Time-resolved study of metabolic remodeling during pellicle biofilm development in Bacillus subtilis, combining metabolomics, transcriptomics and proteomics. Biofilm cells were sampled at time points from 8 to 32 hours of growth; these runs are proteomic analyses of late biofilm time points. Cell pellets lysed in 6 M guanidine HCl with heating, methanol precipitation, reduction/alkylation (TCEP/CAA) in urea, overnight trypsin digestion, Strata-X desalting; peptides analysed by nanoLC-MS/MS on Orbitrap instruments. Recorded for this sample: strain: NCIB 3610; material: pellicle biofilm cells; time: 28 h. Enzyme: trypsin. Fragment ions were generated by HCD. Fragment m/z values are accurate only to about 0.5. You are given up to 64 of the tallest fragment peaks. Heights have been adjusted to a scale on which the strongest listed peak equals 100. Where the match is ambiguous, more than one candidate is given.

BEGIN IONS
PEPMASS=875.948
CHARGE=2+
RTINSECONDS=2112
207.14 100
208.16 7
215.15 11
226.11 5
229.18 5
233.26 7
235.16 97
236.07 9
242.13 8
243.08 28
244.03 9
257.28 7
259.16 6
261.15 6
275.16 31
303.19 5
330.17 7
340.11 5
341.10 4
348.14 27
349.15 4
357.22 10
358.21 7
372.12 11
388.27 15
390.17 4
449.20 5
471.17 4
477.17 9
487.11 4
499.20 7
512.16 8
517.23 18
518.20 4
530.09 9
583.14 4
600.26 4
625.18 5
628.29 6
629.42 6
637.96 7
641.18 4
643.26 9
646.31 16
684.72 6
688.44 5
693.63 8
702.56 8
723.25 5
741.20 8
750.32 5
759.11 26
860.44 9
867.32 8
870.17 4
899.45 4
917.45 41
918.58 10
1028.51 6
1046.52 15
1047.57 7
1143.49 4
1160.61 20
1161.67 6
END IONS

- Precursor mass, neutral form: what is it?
  With 1.00728 as the proton mass, (m/z − 1.00728) × 2 = 1749.881 Da.

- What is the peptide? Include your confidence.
  SFLENNEGTLEEIKK
Certainty: 99%

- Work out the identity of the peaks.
  a2 = 207.14; b2 = 235.16; y2 = 275.16; b3-H2O = 330.17; b3 = 348.14; y3 = 388.27; a4 = 449.20; b4 = 477.17; y4-H2O = 499.20; y4 = 517.23; y4 13C = 518.20; y5-H2O = 628.29; y11(2+) = 637.96; y5 = 646.31; y12(2+) = 702.56; y13(2+) = 759.11; y7 = 860.44; y8-H2O = 899.45; y8 = 917.45; y8 13C = 918.58; y9-H2O = 1028.51; y9 = 1046.52; y9 13C = 1047.57; y10-NH3 = 1143.49; y10 = 1160.61; y10 13C = 1161.67

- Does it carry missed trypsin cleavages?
  1: after K14.